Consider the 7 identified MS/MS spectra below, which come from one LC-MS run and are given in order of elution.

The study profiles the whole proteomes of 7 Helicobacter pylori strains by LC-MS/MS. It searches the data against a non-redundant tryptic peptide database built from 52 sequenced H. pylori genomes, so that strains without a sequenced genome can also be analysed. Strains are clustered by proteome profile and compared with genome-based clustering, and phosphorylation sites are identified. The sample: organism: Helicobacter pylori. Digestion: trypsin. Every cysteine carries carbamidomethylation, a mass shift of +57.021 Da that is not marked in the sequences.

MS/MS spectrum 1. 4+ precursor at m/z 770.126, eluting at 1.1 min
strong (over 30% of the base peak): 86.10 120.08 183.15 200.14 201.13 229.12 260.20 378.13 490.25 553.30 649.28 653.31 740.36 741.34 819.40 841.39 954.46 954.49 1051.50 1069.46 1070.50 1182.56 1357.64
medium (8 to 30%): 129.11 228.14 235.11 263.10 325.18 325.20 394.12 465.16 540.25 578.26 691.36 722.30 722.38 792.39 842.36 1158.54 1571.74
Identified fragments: {"y(2) +LK": 260.20, "y(4) +DD": 490.25, "y(5) +Y": 653.31, "y(6) +S": 740.36, "y(7) +T": 841.39, "y(8) +L": 954.49, "y(25)++++": 691.36, "b(2) +LS": 201.13, "b(6)": 649.28, "b(13)": 1357.64, "y(9)-H2O": 1051.50, "int DFD": 378.13, "int PLNLD": 553.30}
Top hit: LSDFDAIASNHVSITPLNLDLTSYDDLK
Certainty: 0.90
Chemical formula: C136H213N33O48; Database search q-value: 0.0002; Residues whose order the peaks leave open: L1-S2, F4-A6, I7-S13, I14-D20, L27-K28

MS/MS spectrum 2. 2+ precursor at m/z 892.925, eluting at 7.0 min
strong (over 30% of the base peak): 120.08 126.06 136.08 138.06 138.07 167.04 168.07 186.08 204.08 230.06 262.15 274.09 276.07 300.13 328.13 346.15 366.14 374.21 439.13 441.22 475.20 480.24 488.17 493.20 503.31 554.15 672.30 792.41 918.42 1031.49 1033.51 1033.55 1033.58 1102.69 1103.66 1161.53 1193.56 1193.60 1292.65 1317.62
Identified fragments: {"y(5)": 503.31, "y(10)": 1102.69, "b(2) +CD": 276.07, "b(3) +Y": 439.13, "b(4) +D": 554.15}
Top hit: CDYDEPLYLISVVAK
Certainty: 0.90
Chemical formula: C81H125N17O26S; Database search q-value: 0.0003; Residues whose order the peaks leave open: C1-D2, P6-I10, S11-K15

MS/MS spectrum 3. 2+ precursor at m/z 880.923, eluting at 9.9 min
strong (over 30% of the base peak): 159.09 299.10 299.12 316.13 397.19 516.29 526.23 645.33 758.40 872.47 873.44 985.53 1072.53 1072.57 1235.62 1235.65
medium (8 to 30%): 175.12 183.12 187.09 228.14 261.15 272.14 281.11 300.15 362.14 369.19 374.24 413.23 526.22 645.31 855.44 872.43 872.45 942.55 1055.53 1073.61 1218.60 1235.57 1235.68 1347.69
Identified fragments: {"y(1) +R": 175.12, "y(4) +NLN": 516.29, "y(5) +E": 645.33, "y(6) +L": 758.40, "y(7) +N": 872.45, "y(8) +L": 985.53, "y(9) +S": 1072.57, "y(10) +Y": 1235.65, "b(3) +(-17.03)-QVW": 397.19, "b(4) +E": 526.23, "y(2)-NH3": 272.14, "y(7)-NH3": 855.44, "y(9)-NH3": 1055.53, "y(10)-NH3": 1218.60, "a(3)": 369.19, "p-NH3++": 872.43, "int WE": 316.13, "imm W": 159.09}
Top hit: (-17.03)-QVWEYSLNLENLNR
Certainty: 0.99
Chemical formula: C79H117N21O25; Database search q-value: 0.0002; Residues whose order the peaks leave open: Q1-W3, N11-N13

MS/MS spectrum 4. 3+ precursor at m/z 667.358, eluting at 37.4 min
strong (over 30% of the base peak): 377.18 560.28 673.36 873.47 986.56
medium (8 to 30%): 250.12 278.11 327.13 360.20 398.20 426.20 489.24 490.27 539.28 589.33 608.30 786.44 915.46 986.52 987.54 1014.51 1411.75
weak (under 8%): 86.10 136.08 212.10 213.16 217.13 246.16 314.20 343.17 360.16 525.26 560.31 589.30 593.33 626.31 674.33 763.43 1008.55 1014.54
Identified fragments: {"y(2) +AR": 246.16, "y(3) +N": 360.20, "y(4) +E": 489.24, "y(5) +A": 560.28, "y(6) +L": 673.36, "y(7) +L": 786.44, "y(8) +S": 873.47, "y(9) +I": 986.56, "y(13)": 1411.75, "b(2) +NY": 278.11, "b(3) +V": 377.18, "b(4) +L": 490.27, "b(5) +V": 589.33, "b(8) +PDN": 915.46, "b(9) +V": 1014.54, "y(3)-NH3": 343.17, "b(3)-NH3": 360.16, "a(2)": 250.12, "int VL": 213.16, "int ISL": 314.20, "int PDN": 327.13, "int VPDN": 426.20, "int PDNVI": 539.28, "int PDNVIS": 626.31, "imm Y": 136.08}
Top hit: NYVLVPDNVISLLAENAR
Certainty: 0.99
Chemical formula: C89H146N24O28; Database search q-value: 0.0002; Residues whose order the peaks leave open: N1-Y2, P6-N8, A17-R18

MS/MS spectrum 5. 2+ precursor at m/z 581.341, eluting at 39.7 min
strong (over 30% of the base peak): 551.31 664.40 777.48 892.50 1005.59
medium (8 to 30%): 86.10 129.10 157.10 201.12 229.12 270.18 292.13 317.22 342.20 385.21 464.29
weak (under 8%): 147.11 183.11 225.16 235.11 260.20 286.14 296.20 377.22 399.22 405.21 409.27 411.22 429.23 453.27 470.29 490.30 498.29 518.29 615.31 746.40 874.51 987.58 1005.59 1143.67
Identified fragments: {"y(1) +K": 147.11, "y(2) +L": 260.20, "y(3) +G": 317.22, "y(4) +F": 464.29, "y(5) +S": 551.31, "y(6) +L": 664.40, "y(7) +L": 777.48, "y(8) +D": 892.50, "y(9) +L": 1005.59, "b(2) +GV": 157.10, "b(3) +L": 270.18, "b(4) +D": 385.21, "b(5) +L": 498.29, "y(8)-H2O": 874.51, "y(9)-H2O": 987.58, "a(2)": 129.10, "a(5)": 470.29, "int LS-H2O": 183.11, "int LS": 201.12, "int LD": 229.12, "int SF": 235.11, "int SFG": 292.13, "int LDL": 342.20, "int LSFG": 405.21, "int DLLS": 429.23}
Top hit: GVLDLLSFGLK
Certainty: 0.99
Chemical formula: C55H92N12O15; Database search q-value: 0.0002; Residues whose order the peaks leave open: G1-V2

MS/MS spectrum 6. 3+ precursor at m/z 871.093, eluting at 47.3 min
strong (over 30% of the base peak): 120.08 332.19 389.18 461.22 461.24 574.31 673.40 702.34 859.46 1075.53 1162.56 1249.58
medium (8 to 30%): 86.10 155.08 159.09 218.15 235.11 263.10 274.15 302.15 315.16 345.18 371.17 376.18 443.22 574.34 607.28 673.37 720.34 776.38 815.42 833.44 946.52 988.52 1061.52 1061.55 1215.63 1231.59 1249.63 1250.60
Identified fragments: {"y(2) +AK": 218.15, "y(3) +N": 332.19, "y(4) +E": 461.24, "y(5) +L": 574.31, "y(6) +V": 673.40, "y(7) +W": 859.46, "y(8) +E": 988.52, "y(9) +S": 1075.53, "y(10) +S": 1162.56, "y(11) +S": 1249.58, "b(4)": 345.18, "b(7) +IDF": 720.34, "b(8) +I": 833.44, "b(9) +I": 946.52, "b(10) +D": 1061.55, "b(12) +PG": 1215.63, "y(3)-NH3": 315.16, "y(4)-H2O": 443.22, "y(11)-H2O": 1231.59, "b(7)-H2O": 702.34, "b(8)-H2O": 815.42, "int FS": 235.11, "int DF": 263.10, "int PGFS": 389.18, "imm F": 120.08, "imm W": 159.09}
Top hit: LSSGIDFIIDPGFSSSEWVLENAK
Certainty: 0.99
Chemical formula: C119H179N27O39; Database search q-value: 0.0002; Residues whose order the peaks leave open: L1-G4, I5-F7, P11-G12, A23-K24

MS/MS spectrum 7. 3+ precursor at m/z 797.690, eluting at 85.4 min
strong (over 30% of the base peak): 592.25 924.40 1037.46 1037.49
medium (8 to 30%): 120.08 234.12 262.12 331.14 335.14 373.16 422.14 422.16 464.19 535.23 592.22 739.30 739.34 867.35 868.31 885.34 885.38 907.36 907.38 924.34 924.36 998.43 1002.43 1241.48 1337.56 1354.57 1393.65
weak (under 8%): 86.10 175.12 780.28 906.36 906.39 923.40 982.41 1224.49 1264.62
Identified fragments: {"y(1) +R": 175.12, "y(2) +C": 335.14, "y(3) +E": 464.19, "y(4) +A": 535.23, "y(5) +G": 592.25, "y(8) +QGF": 924.40, "y(9) +L": 1037.49, "y(11) +NL": 1264.62, "y(12) +E": 1393.65, "b(2) +NF": 262.12, "b(7)": 885.34, "b(8) +L": 998.43, "y(8)-H2O": 906.39, "y(8)-NH3": 907.38, "b(7)-H2O": 867.35, "b(10)-NH3": 1224.49, "b(11)-NH3": 1337.56, "a(2)": 234.12, "imm F": 120.08}
Top hit: NFCYTQALENLLQGFGAECR
Certainty: 0.99
Chemical formula: C103H155N29O33S2; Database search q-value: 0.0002; Residues whose order the peaks leave open: N1-F2, C3-A7, N10-L11, Q13-F15